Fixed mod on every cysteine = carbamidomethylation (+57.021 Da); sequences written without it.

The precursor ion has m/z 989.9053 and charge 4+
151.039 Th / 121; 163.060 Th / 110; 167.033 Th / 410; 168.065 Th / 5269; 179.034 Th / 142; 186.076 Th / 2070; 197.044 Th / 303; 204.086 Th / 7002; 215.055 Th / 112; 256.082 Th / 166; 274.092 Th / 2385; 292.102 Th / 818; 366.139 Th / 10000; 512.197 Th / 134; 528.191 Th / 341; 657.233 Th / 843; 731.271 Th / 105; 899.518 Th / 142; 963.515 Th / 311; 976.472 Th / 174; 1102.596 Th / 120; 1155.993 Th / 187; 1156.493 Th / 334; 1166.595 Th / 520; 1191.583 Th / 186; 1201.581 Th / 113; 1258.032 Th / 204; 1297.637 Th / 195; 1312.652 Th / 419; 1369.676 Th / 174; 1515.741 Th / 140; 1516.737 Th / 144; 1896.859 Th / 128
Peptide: unknown
Observed mass: 3955.592 Da

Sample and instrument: The peptides come from proteins digested with trypsin. MS/MS fragmentation: HCD.